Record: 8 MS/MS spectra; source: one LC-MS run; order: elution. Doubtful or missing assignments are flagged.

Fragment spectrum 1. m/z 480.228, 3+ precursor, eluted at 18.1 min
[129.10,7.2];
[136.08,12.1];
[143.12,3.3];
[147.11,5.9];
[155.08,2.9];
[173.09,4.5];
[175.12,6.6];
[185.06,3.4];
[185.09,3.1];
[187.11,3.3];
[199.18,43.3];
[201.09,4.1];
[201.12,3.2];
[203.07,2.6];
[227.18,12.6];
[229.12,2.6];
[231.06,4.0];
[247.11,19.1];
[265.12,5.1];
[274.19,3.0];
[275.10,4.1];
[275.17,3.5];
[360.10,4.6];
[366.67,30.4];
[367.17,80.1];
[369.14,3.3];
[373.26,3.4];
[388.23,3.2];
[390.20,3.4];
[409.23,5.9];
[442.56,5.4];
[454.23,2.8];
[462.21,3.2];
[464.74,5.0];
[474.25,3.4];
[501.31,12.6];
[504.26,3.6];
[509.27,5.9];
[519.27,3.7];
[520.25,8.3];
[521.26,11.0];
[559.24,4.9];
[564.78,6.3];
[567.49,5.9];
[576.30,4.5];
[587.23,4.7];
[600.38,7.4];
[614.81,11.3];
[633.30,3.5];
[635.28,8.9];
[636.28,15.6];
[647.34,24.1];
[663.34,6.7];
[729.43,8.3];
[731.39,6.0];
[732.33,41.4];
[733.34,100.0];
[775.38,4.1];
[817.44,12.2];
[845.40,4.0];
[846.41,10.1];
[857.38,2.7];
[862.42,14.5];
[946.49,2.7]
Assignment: EYEAEGIAK[+58.0055]DGAK
Probability: 0.75
Peak annotations:
- 129.10: y(1)-H2O
- 136.08: Imm-Y
- 147.11: y(1)
- 201.12: y(2)-NH3
- 265.12: a(2)
- 275.10: b(2)-H2O
- 275.17: y(3)
- 390.20: y(4)
- 409.23: y(8)^2
- 464.74: y(9)-H2O^2
- 509.27: y(10)^2
- 564.78: y(11)-H2O^2
- 576.30: y(5)
- 647.34: y(6)
- 817.44: y(8)
- 946.49: y(9)

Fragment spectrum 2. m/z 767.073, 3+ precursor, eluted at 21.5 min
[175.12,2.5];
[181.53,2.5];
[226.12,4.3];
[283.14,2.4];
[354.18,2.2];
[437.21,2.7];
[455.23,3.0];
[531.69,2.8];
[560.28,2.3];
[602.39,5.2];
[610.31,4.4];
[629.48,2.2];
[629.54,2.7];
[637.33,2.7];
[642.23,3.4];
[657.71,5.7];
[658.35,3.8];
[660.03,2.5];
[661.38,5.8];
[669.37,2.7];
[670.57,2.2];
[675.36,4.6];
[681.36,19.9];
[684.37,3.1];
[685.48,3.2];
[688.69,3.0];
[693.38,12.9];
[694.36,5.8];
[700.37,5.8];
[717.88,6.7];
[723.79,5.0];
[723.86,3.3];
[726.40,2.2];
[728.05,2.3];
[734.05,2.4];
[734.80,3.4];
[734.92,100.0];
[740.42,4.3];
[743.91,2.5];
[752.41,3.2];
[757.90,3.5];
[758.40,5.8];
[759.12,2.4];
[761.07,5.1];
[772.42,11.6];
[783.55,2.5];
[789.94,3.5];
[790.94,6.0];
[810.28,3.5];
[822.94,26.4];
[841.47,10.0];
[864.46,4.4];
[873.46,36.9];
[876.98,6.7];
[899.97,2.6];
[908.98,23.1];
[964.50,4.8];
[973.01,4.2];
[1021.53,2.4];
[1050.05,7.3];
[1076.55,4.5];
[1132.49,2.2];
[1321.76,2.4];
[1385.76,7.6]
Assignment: VTGPQATTGTPLVTM[+15.9949]R[+14.0157]PASQAGK
Probability: 0.85
Modifications: oxidation on M15 and methylation on R16; Calculated mass: 2298.2002 Da; Taxon: Homo sapiens; Residues the ladder does not order: P11-V13, T14-R16, P17-K23
Peak annotations:
- 226.12: int(PQ)
- 283.14: int(GPQ)
- 354.18: int(GPQA)
- 455.23: int(PASQA)
- 637.33: b(7)-H2O
- 658.35: y(7)
- 661.38: y(13)-CH4SO^2
- 681.36: y(20)^3
- 684.37: y(13)-H2O^2
- 693.38: y(13)^2
- 700.37: y(21)^3
- 734.05: y(22)^3
- 740.42: y(15)-CH4SO^2
- 743.91: y(14)^2
- 761.07: precursor-H2O^3
- 772.42: y(15)^2
- 790.94: y(16)-CH4SO^2
- 822.94: y(16)^2
- 841.47: y(17)-CH4SO^2
- 864.46: y(17)-H2O^2
- 873.46: y(17)^2
- 876.98: y(18)-CH4SO^2
- 899.97: y(18)-H2O^2
- 908.98: y(18)^2
- 964.50: y(19)-NH3^2
- 973.01: y(19)^2
- 1021.53: y(20)^2
- 1050.05: y(21)^2
- 1076.55: y(10)
- 1321.76: y(13)-CH4SO
- 1385.76: y(13)

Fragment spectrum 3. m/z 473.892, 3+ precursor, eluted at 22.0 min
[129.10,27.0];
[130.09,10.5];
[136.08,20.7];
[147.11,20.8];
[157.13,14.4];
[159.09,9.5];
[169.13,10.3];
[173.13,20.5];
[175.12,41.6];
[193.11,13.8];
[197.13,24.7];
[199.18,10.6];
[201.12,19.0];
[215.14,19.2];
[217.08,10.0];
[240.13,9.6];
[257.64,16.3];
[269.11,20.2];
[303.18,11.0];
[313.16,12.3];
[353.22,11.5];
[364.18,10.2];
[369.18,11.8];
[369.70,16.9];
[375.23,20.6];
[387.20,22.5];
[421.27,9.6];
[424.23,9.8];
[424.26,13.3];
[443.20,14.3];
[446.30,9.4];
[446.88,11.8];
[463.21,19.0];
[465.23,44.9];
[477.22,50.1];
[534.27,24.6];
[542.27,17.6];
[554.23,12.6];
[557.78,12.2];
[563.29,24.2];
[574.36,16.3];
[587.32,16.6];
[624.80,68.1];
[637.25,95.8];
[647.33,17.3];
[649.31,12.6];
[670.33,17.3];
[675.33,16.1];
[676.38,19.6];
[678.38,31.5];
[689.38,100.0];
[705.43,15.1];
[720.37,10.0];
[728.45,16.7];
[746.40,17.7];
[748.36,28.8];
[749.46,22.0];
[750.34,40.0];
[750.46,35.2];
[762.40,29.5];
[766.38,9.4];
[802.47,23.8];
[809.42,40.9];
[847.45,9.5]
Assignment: GTHFVQLC[+57.0215]C[+71.0371]QR
Probability: 0.90
Modifications: carbamidomethylation on C8 and propionamide on C9; Calculated mass: 1418.6547 Da; Taxon: Homo sapiens; Residues the ladder does not order: G1-F4
Peak annotations:
- 175.12: y(1)
- 303.18: y(2)
- 443.20: b(4)
- 477.22: y(3)
- 542.27: b(5)
- 637.25: y(4)
- 670.33: b(6)
- 750.34: y(5)
- 766.38: b(7)-NH3

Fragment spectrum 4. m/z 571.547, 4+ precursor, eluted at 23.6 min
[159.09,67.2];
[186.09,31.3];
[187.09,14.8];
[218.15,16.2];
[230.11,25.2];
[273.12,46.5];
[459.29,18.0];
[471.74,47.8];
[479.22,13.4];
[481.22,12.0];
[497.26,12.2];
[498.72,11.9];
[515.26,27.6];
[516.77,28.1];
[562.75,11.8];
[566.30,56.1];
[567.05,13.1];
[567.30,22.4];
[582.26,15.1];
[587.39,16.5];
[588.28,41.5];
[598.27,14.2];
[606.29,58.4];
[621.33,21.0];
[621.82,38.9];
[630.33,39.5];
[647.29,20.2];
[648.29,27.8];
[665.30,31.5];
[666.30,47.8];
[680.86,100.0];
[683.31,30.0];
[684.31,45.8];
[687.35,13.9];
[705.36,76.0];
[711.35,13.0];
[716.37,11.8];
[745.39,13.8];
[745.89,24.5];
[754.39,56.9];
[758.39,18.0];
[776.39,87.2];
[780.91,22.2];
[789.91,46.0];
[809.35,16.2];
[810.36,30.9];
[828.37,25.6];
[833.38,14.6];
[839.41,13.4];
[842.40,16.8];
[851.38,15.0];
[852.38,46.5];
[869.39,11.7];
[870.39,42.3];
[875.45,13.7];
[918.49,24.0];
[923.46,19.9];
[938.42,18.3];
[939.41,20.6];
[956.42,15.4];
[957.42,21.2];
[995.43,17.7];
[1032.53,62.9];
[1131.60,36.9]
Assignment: K[+14.0157]TC[+57.0215]TTVAFTQVNSEDKGALAK
Probability: 0.85
Modifications: methylation on K1 and carbamidomethylation on C3; Calculated mass: 2282.1576 Da; Taxon: Homo sapiens; Residues the ladder does not order: K1-T5, S13-D15, G17-L19, A20-K21
Peak annotations:
- 218.15: y(2)
- 230.11: int(TQ)
- 459.29: y(5)
- 516.77: y(10)^2
- 566.30: y(11)^2
- 567.05: precursor-H2O^4
- 567.30: precursor-H2O^4 13C
- 587.39: y(6)
- 588.28: b(5)-H2O
- 606.29: b(5)
- 621.33: y(12)-H2O^2
- 621.82: y(12)-NH3^2
- 630.33: y(12)^2
- 680.86: y(13)^2
- 687.35: b(6)-H2O
- 705.36: b(6)
- 745.39: y(14)-H2O^2
- 745.89: y(14)-H2O^2 13C
- 754.39: y(14)^2
- 758.39: b(7)-H2O
- 776.39: b(7)
- 780.91: y(15)-H2O^2
- 789.91: y(15)^2
- 918.49: y(9)
- 923.46: b(8)
- 1032.53: y(10)
- 1131.60: y(11)

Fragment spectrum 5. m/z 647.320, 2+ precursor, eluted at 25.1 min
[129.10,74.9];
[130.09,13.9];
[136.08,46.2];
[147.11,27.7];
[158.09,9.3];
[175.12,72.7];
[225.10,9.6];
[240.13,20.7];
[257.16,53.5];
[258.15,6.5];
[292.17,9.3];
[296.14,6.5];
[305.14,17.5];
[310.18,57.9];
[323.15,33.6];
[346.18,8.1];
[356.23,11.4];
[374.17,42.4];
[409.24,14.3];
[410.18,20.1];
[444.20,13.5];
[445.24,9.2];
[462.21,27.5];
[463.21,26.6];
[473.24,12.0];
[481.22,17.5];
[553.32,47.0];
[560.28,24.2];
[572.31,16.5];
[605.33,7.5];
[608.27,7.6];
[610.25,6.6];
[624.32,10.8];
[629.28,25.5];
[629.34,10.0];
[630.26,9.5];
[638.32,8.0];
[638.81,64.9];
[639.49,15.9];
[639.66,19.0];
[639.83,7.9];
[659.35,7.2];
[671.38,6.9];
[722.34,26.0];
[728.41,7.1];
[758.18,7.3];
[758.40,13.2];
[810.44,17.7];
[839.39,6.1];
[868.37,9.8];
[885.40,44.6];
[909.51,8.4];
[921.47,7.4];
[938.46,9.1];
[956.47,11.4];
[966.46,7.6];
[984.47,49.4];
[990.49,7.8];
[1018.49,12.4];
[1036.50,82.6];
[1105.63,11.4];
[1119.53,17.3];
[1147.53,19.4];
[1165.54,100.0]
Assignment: KES[+27.9949]YSVYVYK
Probability: 0.90
Modifications: formylation on S3; Calculated mass: 1292.6289 Da; Residues the ladder does not order: none
Peak annotations:
- 129.10: y(1)-H2O
- 130.09: y(1)-NH3
- 136.08: Imm-Y
- 147.11: y(1)
- 240.13: b(2)-H2O
- 258.15: b(2)
- 292.17: y(2)-H2O
- 310.18: y(2)
- 409.24: y(3)
- 572.31: y(4)
- 638.81: precursor-NH3^2
- 671.38: y(5)
- 722.34: b(6)
- 758.40: y(6)
- 868.37: b(7)-NH3
- 885.40: b(7)
- 921.47: y(7)
- 956.47: a(8)
- 966.46: b(8)-H2O
- 984.47: b(8)
- 1018.49: y(8)-H2O
- 1036.50: y(8)
- 1119.53: a(9)
- 1147.53: b(9)
- 1165.54: y(9)

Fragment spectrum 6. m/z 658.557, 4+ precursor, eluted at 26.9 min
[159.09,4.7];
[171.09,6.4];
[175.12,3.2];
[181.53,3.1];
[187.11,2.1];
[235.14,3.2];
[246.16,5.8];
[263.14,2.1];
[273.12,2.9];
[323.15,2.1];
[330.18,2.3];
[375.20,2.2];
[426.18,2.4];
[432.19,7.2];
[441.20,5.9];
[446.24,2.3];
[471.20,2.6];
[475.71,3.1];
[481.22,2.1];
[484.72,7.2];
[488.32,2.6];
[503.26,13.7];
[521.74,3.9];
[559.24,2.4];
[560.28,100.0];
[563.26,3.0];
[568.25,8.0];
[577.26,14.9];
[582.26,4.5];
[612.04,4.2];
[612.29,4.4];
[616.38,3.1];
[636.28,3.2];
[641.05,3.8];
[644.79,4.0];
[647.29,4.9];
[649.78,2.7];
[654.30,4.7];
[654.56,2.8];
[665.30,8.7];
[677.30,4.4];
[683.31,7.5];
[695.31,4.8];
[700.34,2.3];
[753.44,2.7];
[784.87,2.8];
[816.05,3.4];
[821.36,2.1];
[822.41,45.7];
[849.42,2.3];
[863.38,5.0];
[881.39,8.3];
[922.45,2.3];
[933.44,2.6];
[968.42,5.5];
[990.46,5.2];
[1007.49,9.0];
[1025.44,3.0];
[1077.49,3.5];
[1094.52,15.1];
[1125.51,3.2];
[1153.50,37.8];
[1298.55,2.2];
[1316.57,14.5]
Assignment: ADK[+58.0055]DYHFKVDNDENEHQLSLR
Probability: 0.30
Peak annotations:
- 175.12: y(1)
- 488.32: y(4)
- 612.04: y(19)^4
- 612.29: y(10)-NH3^2
- 616.38: y(5)
- 654.30: precursor-NH3^4
- 654.56: precursor-NH3^4 13C
- 753.44: y(6)
- 784.87: y(13)^2
- 922.45: y(15)^2

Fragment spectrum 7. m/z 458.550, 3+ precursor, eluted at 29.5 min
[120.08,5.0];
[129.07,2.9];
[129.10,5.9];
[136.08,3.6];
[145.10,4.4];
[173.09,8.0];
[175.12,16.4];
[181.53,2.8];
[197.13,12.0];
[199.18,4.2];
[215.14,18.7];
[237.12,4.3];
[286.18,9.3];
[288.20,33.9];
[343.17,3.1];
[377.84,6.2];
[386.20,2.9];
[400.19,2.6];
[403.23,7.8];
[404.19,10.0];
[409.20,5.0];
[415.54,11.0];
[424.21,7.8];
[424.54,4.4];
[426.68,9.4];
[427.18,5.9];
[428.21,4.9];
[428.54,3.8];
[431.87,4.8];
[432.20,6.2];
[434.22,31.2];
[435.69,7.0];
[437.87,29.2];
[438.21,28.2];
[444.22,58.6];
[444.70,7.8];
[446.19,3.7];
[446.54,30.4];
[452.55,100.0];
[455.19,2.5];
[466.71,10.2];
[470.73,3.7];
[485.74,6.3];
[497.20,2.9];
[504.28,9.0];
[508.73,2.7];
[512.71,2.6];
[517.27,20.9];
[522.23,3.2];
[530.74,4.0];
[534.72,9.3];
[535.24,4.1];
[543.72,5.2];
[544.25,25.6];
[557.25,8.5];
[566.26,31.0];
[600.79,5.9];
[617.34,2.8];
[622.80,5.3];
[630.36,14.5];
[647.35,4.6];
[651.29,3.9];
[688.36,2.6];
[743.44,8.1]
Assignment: EIAQDFKTDLR, carrying a calcium ion in place of two protons (+37.947 Da) at an undetermined site
Probability: 0.90
Peak annotations:
- 120.08: Imm-F
- 175.12: y(1)
- 215.14: a(2)
- 286.18: a(3)
- 288.20: y(2)
- 377.84: y(9)^3
- 386.20: y(3)-NH3
- 403.23: y(3)
- 415.54: y(10)^3
- 426.68: b(7)-H2O^2
- 427.18: b(7)-NH3^2
- 435.69: b(7)^2
- 452.55: precursor-H2O^3
- 466.71: y(7)^2
- 504.28: y(4)
- 522.23: y(8)-NH3^2
- 530.74: y(8)^2
- 534.72: b(9)-H2O^2
- 543.72: b(9)^2
- 557.25: y(9)-H2O^2
- 566.26: y(9)^2
- 622.80: y(10)^2

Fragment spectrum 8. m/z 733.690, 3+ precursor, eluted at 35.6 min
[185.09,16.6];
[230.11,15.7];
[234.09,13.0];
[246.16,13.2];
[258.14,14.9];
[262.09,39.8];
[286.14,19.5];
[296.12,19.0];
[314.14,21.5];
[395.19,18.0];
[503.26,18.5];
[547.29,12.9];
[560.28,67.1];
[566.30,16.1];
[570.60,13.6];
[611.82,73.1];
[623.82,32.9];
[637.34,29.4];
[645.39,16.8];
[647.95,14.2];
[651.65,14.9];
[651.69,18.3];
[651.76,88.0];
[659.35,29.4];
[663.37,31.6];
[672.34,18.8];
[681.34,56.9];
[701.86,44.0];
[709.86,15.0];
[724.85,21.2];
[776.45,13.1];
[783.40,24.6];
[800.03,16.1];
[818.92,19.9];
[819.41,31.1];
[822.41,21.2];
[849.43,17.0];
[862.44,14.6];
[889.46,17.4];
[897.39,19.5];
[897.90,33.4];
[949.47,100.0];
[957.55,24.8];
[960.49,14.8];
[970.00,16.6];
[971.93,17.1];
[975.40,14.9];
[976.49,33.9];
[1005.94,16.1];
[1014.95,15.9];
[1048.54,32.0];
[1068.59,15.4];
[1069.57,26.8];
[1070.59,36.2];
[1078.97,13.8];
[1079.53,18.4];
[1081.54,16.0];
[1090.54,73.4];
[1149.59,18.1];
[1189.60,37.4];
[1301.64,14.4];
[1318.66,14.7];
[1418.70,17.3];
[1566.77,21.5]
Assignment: TC[+57.0215]TTVAFTQVNSEDK[+58.0055]GALAK
Probability: 0.45
Other possibilities: TC[+57.0215]TTVAFTQVNSEDKGALAK[+58.0055] [0.25]
Peak annotations for the first candidate:
- 234.09: a(2)
- 262.09: b(2)
- 645.39: y(6)
- 709.86: y(13)^2
- 783.40: y(14)^2
- 818.92: y(15)^2
- 819.41: y(15)^2 13C
- 889.46: y(8)
- 960.49: y(18)-H2O^2
- 976.49: y(9)
- 1090.54: y(10)
- 1189.60: y(11)
- 1418.70: y(13)

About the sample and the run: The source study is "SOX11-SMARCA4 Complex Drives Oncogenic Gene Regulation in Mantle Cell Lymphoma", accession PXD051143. Sample from Homo sapiens. Recorded for this sample: strain: JVM2; material: nuclear protein extract; genotype: BioID2-SOX11 fusion; treatment: doxycycline 0.1 ug/mL and biotin 50 uM; time: 24 h; extract: streptavidin pull-down of biotinylated proteins. Digest: trypsin. Spectra from Orbitrap Fusion Lumos, fragmentation method HCD.